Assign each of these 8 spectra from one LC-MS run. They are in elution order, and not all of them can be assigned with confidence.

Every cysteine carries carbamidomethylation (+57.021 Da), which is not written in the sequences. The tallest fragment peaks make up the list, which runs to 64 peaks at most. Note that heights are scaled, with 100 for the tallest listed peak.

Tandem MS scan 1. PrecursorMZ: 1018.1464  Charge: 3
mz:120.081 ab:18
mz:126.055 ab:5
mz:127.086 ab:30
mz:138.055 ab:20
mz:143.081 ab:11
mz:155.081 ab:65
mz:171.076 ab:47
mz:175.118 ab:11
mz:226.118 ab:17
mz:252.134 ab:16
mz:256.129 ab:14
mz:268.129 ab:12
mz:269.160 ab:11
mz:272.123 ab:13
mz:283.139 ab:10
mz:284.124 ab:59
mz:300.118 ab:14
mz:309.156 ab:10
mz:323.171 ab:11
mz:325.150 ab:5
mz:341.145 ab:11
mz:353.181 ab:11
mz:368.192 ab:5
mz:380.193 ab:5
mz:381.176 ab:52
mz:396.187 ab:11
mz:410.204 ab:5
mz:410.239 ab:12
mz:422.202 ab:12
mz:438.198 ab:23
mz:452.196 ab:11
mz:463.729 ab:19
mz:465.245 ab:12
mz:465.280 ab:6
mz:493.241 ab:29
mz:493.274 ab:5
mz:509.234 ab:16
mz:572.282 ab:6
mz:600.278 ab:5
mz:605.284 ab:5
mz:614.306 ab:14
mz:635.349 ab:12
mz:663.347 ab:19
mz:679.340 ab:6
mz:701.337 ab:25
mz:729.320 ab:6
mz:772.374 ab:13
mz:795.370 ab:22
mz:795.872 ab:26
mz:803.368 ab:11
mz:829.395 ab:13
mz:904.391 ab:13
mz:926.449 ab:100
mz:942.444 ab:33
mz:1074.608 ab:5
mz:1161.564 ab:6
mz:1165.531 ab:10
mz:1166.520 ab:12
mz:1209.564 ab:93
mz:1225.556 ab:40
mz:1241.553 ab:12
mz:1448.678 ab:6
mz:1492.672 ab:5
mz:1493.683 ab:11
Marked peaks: y1 +R 175.118; y6 614.306; y7 +S 701.337; y8 +A 772.374; y9 +G 829.395; y10 +P 926.449; y10²⁺ 463.729; y13 +PGE 1209.564; y13²⁺ 605.284; y16 +PGE 1492.672; y17²⁺ +P 795.370; b8 679.340; b4-H2O 323.171; internal PGA 226.118; internal GPP 252.134; internal P[Oxidation]GP 268.129; internal GPQ 283.139; internal PGE 284.124; internal GPPG 309.156; internal GPP[Oxidation]G 325.150; internal GEPG 341.145; internal QGPP 380.193; internal P[Oxidation]GPP[Oxidation] 381.176; internal P[Oxidation]GPQ 396.187; internal P[Oxidation]GPP[Oxidation]G 438.198; internal P[Oxidation]GPP[Oxidation]GA 509.234; internal P[Oxidation]GPQGF 600.278; immonium F 120.081; y17²⁺+i 795.872
Peptide call: GLP[Oxidation]GPP[Oxidation]GAP[Oxidation]GPQGFQGPPGEPGEPGASGPMGPR, very weak

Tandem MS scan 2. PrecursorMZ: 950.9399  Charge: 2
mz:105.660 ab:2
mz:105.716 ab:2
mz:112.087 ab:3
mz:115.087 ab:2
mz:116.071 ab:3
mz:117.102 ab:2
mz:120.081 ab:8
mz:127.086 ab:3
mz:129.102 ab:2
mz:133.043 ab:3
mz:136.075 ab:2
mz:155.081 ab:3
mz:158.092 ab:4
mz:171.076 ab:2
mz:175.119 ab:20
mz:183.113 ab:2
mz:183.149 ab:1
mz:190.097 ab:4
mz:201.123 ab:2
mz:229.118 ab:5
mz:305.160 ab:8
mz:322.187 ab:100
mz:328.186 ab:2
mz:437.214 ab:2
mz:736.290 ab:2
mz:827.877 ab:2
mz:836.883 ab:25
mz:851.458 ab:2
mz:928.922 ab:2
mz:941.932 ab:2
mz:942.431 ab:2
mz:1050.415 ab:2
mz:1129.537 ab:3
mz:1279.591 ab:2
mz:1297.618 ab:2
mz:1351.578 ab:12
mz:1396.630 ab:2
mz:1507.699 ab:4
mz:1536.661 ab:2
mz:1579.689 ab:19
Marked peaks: y1 +R 175.119; y2 +F 322.187; y3 +D 437.214; y7 851.458; y14²⁺ 836.883; b2 +ID 229.118; b3 +V 328.186; b6 +CPE[Cation:Na] 736.290; b9 +NAE 1050.415; b14 1579.689; y1-NH3 158.092; y2-NH3 305.160; y12-NH3 1396.630; y14-H2O²⁺ 827.877; a2 201.123; precursor-H2O²⁺ 941.932; precursor-NH3²⁺ 942.431; immonium R-NH3 112.087; immonium F 120.081; immonium C(cam) 133.043
Peptide call: IDVCPENAEVTLTDFR with a sodium ion in place of a proton (+21.982 Da); the site is not settled, weak

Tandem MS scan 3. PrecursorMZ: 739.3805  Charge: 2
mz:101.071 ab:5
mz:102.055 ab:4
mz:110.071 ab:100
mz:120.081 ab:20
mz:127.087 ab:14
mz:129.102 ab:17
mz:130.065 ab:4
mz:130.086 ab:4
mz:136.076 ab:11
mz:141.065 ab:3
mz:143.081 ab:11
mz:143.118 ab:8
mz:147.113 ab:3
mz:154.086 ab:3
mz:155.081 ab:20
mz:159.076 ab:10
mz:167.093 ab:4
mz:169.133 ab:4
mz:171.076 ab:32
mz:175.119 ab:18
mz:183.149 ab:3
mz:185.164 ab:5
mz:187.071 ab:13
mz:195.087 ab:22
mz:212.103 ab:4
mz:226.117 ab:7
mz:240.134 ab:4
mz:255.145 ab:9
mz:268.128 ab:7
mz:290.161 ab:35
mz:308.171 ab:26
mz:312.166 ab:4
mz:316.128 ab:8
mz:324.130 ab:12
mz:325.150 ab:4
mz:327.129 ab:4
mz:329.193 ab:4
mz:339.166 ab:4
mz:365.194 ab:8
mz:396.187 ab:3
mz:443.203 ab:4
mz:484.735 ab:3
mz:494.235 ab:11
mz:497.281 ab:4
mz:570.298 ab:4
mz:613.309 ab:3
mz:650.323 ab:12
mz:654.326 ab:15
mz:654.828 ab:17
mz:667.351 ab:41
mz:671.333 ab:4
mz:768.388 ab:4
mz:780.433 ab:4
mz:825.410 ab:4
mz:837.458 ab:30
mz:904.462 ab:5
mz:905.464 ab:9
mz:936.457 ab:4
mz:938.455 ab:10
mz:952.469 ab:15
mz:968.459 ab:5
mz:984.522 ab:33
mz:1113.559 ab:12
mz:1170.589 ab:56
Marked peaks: y1 +R 175.119; y3 +GP 329.193; y5 +PA 497.281; y7 +P[Oxidation]G 667.351; y8 +L 780.433; y9 +G 837.458; y10 +F 984.522; y11 +E 1113.559; y12 +G 1170.589; y13²⁺ +H 654.326; b3 +GLH 308.171; b4 +G 365.194; b5 +E 494.235; y2-NH3 255.145; y3-NH3 312.166; y7-NH3 650.323; b3-H2O 290.161; a2 143.118; internal GP-CO 127.087; internal P[Oxidation]G-CO 143.081; internal GP 155.081; internal GE-CO 159.076; internal HG-CO 167.093; internal P[Oxidation]G 171.076; internal GE 187.071; internal HG 195.087; internal GPA 226.117; internal P[Oxidation]GP 268.128; internal HGE 324.130; internal P[Oxidation]GPA 339.166; internal P[Oxidation]GPAG 396.187; immonium E 102.055; immonium H 110.071; immonium F 120.081; y13²⁺+i 654.828
Peptide call: GLHGEFGLP[Oxidation]GPAGPR, moderate

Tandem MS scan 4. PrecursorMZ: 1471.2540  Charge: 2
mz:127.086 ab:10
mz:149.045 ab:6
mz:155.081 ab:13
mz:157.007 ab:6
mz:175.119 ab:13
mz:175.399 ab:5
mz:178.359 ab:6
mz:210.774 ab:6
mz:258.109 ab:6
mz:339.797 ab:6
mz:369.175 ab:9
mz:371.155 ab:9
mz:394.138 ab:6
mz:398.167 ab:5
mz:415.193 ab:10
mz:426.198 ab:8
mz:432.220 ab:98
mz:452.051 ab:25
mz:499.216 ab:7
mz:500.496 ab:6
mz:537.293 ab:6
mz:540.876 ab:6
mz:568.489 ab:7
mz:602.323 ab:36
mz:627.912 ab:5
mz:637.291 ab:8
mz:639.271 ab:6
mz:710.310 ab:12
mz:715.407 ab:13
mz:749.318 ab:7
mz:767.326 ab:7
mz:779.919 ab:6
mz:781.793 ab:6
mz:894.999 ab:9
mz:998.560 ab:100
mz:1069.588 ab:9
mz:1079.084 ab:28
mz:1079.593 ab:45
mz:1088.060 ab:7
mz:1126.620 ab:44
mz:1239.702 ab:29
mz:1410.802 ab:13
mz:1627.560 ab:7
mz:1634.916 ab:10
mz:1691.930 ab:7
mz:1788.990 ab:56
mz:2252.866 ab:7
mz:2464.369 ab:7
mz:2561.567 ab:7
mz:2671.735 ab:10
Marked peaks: y1 +R 175.119; y4 +P[Oxidation]GS 432.220; y6 +GL 602.323; y7 +L 715.407; y10 +P[Oxidation]GI 998.560; y11 +A 1069.588; y12 +G 1126.620; y13 +L 1239.702; y17 1634.916; y18 +G 1691.930; y19 +P 1788.990; y19²⁺ 894.999; y23²⁺ 1079.084; b2 +GP 155.081; b6 499.216; y4-NH3 415.193; b8-H2O 639.271; b9-H2O 710.310; b10-H2O 767.326; a2 127.086; internal GEA 258.109; internal PP[Oxidation]GT 369.175; internal PSGE 371.155; internal P[Oxidation]GTPG 426.198; y23²⁺+i 1079.593
Peptide call: GPSGEAGTAGPP[Oxidation]GTPGPQGLLGAP[Oxidation]GILGLP[Oxidation]GSR, very weak

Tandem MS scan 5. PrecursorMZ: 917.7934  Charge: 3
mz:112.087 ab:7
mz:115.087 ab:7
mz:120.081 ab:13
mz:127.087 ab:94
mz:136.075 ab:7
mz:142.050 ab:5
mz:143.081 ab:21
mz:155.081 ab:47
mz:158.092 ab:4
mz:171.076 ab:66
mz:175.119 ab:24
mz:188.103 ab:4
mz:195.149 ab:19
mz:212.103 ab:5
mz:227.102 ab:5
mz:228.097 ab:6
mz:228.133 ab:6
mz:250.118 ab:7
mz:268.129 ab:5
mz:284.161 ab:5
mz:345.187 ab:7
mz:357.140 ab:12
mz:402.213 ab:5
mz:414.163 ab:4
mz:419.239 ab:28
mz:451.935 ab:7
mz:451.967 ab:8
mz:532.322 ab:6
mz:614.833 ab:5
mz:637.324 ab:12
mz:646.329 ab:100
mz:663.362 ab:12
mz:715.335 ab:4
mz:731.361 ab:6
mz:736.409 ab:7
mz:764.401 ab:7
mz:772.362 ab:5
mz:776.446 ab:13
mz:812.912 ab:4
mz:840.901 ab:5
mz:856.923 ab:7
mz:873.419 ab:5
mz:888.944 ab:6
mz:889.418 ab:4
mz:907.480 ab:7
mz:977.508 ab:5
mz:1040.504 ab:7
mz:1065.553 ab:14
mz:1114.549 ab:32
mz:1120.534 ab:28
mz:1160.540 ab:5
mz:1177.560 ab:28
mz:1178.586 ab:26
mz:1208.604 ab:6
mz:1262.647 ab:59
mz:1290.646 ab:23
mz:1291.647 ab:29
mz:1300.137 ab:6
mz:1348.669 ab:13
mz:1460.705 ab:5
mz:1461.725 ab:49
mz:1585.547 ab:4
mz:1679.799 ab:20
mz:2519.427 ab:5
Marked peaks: y1 +R 175.119; y3 +PF 419.239; y4 +L 532.322; y5 +M 663.362; y6 +L 776.446; y7 +M 907.480; y9 +GT 1065.553; y11 +P[Oxidation]P[Oxidation] 1291.647; y11²⁺ 646.329; y12 +G 1348.669; y13 +P[Oxidation] 1461.725; y13²⁺ 731.361; b2 +GP 155.081; b3 +P[Oxidation] 268.129; b8 764.401; b12 1120.534; b13 +G 1177.560; b14 +L 1290.646; b16 +P[Oxidation]G 1460.705; y1-NH3 158.092; y3-NH3 402.213; b3-H2O 250.118; b13-NH3 1160.540; a2 127.087; a8 736.409; a14 1262.647; internal P[Oxidation]G-CO 143.081; internal P[Oxidation]G 171.076; internal P[Oxidation]P[Oxidation] 227.102; internal P[Oxidation]GL 284.161; internal P[Oxidation]GAD 357.140; internal P[Oxidation]GADG 414.163; immonium R-NH3 112.087; immonium F 120.081
Peptide call: GPP[Oxidation]GRP[Oxidation]GLP[Oxidation]GADGLP[Oxidation]GP[Oxidation]P[Oxidation]GTMLMLPFR, moderate

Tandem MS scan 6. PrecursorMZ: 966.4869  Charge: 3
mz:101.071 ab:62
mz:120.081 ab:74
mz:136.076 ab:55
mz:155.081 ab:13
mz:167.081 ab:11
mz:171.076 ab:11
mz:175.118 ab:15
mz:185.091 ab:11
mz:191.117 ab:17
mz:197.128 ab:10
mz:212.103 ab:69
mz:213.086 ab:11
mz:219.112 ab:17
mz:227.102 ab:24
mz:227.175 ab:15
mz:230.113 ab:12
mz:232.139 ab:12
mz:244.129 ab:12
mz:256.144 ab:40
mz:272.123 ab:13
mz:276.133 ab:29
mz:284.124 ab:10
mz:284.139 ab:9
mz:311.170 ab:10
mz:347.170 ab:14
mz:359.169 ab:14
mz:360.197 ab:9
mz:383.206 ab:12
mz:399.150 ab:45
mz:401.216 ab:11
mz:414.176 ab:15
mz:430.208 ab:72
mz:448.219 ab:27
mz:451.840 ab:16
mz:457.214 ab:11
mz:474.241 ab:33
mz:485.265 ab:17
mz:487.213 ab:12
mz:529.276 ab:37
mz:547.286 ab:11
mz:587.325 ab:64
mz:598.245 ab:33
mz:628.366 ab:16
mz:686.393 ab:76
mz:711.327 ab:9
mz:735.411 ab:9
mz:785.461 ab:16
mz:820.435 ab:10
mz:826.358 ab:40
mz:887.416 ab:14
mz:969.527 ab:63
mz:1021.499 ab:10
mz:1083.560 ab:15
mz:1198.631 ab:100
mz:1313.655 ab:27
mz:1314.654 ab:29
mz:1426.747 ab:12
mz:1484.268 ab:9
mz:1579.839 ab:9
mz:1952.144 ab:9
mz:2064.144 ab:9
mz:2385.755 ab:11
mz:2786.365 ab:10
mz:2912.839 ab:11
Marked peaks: y1 +R 175.118; y2 +G 232.139; y3 +Q 360.197; y4 +N 474.241; y5 +L 587.325; y6 +V 686.393; y7 +V 785.461; y10 +P[Oxidation]NW 1198.631; y11 +D 1313.655; y12 +I 1426.747; b2 +AF 219.112; b3 +Q 347.170; b4 +T 448.219; b5 +V 547.286; y4-NH3 457.214; b4-H2O 430.208; b5-H2O 529.276; a2 191.117; internal DP-CO 185.091; internal QT-H2O 212.103; internal DP 213.086; internal PE 227.102; internal QT 230.113; internal FQ 276.133; internal PEG 284.124; internal DPEG 399.150; internal P[Oxidation]NW 414.176; internal PEGDAQ 598.245; immonium Q 101.071; immonium F 120.081; y11+i 1314.654
Peptide call: AFQTVVLDPEGDAQIDP[Oxidation]NWVVLNQGR, weak / AFQTVVLDPEGDAQIDPNW[Oxidation]VVLNQGR, very weak
Too few site-determining ions to place the modification firmly.

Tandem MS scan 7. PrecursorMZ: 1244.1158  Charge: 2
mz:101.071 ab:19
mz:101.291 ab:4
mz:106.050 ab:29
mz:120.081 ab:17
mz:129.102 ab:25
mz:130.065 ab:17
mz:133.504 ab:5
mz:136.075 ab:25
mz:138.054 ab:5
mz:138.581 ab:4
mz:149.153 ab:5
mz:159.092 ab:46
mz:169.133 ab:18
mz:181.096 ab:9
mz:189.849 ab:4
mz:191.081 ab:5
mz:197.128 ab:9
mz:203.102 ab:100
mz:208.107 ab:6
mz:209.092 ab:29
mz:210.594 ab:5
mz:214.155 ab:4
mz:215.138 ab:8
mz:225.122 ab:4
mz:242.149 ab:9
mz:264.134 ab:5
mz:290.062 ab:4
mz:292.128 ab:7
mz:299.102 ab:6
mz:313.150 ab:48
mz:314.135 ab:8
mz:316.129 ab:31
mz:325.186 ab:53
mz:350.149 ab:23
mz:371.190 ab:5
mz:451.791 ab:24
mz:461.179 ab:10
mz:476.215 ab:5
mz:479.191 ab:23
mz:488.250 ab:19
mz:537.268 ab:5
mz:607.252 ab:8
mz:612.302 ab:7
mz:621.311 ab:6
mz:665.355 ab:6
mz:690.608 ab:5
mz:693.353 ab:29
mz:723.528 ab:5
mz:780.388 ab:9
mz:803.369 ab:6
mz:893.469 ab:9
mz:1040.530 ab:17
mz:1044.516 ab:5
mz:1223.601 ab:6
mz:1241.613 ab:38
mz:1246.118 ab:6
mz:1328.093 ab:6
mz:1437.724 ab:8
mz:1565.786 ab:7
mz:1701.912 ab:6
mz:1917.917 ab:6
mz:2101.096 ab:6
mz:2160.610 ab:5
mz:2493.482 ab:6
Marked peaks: y1 +S 106.050; y2 +P 203.102; b5 537.268; b7 +GV 693.353; b8 +S 780.388; b9 +L 893.469; b10 +F 1040.530; b12 +SN 1241.613; b12²⁺ 621.311; b14 +PV 1437.724; b15 +Q 1565.786; y3-H2O 313.150; y3-NH3 314.135; b12-H2O 1223.601; b12-H2O²⁺ 612.302; internal PV-CO 169.133; internal PV 197.128; internal IQ-CO 214.155; internal IQ 242.149; internal QY-CO 264.134; internal QY 292.128; internal WE 316.129; internal PVQ 325.186; internal YW 350.149; internal EIQ 371.190; internal YWE-H2O 461.179; internal YWE 479.191; internal PVQY 488.250; internal QYWE 607.252; internal PVQYWE 803.369; immonium Q 101.071; immonium F 120.081; immonium Y 136.075; immonium W 159.092
Peptide call: KASYSGVSLFSNPVQYWEIQPS, strong
Taxon: Homo sapiens

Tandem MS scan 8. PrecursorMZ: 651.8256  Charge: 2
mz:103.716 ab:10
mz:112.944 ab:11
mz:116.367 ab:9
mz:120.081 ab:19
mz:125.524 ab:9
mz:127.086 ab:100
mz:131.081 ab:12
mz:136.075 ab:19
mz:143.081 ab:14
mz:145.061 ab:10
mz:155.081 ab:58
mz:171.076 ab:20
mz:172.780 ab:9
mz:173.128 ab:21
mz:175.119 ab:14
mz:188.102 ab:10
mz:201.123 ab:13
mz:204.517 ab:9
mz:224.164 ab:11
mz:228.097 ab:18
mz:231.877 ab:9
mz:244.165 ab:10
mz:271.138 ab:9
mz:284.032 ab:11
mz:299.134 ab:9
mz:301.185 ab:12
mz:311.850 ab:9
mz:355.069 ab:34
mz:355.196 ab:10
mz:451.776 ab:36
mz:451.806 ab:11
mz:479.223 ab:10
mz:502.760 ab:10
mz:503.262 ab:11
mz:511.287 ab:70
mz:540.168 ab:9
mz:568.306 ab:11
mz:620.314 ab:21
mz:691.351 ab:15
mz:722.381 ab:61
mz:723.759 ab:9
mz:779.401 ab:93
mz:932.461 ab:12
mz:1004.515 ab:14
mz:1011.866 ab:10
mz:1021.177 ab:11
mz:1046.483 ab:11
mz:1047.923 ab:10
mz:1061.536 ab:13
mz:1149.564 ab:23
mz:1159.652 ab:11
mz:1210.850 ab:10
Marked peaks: y2 +PK 244.165; y3 +G 301.185; y5 +PP[Oxidation] 511.287; y6 +G 568.306; y8 +PG 722.381; y9 +G 779.401; y11 +PQ 1004.515; y11²⁺ 502.760; y12 +G 1061.536; b2 +GP 155.081; b4 +SG 299.134; a2 127.086; a4 271.138; internal P[Oxidation]G-CO 143.081; internal SG 145.061; internal P[Oxidation]G 171.076; internal PGGPP[Oxidation]G 479.223; y11²⁺+i 503.262
Peptide call: GPSGPQGPGGPP[Oxidation]GPK, moderate

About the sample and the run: The sample is from Homo sapiens. Sample details: material: normal palmar fascia explant tissue; clinical group: normal (carpal tunnel surgery control). Cleavage enzyme: trypsin. The instrument used was Q Exactive.